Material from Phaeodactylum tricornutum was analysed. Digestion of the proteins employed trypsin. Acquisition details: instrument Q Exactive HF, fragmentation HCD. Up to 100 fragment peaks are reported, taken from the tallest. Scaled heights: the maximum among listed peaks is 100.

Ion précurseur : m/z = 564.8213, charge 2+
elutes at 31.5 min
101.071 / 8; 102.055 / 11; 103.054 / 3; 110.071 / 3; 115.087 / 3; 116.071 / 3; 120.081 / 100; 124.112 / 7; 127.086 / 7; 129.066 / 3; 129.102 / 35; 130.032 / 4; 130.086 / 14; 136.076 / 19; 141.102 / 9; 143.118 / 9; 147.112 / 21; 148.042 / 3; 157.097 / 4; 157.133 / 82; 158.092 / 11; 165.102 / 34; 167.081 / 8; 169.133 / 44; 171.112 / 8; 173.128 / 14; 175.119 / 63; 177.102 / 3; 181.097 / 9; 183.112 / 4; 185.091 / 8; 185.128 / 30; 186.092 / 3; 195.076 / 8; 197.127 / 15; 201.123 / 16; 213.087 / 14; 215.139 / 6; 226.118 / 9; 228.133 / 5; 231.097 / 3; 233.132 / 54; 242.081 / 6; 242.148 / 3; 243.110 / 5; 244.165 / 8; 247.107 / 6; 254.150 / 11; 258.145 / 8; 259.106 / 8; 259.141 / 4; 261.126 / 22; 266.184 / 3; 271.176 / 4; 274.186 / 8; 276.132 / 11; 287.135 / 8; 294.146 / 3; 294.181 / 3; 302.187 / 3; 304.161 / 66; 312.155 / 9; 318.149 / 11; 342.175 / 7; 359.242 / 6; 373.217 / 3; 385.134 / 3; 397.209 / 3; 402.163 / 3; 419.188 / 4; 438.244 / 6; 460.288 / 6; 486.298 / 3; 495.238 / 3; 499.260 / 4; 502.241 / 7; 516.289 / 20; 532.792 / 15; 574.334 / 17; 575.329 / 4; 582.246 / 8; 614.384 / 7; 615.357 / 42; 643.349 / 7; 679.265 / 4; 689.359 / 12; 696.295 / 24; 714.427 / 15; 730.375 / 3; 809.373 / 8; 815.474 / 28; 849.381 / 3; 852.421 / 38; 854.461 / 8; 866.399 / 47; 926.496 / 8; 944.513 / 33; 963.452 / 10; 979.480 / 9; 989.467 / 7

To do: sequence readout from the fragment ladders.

The precursor ion (m/z 564.8213, charge 2+) has a neutral mass of 1127.628 Da.

From the C-terminus, the y series, with water plus one proton (19.018) as its origin:
y1 175.119: +156.101 = R
y2 274.186: +99.067 = V
y4 516.289: +242.103 = a gap (could be N + Q, in either order)
y5 615.357: +99.068 = V
y6 714.427: +99.070 = V
y7 815.474: +101.047 = T
y8 944.513: +129.039 = E
The whole peptide (MH+) lies 184.12 above the last y ion, matching a gap (could be A + L/I, in either order)

Putting the steps together: <184.12>ETVV<242.103>VR. This is not a full sequence.

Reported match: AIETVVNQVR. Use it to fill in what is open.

AI weighs 184.121, for the gap of 184.12.
NQ weighs 242.102, for the gap of 242.103.
Total: 1127.630 Da calculated, 1127.628 Da from the precursor.

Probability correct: 99%
Assigned peaks: imm. Q (101.07) | imm. E (102.06) | a2 (157.13) | y1-NH3 (158.09) | y1 (175.12) | b2 (185.13) | y2 (274.19) | int VNQ (342.18) | b4-H2O (397.21) | y4-NH3 (499.26) | y4 (516.29) | y5 (615.36) | y6 (714.43) | y7 (815.47) | y8 (944.51)
Probably co-isolated: M[Oxidation]LGINYDER/2 at m/z 563.76, with b2 (261.13) | y2 (304.16) | b3 (318.15) | y3 (419.19) | y5 (696.30) | y6 (809.37) | y7 (866.40) | y8 (979.48)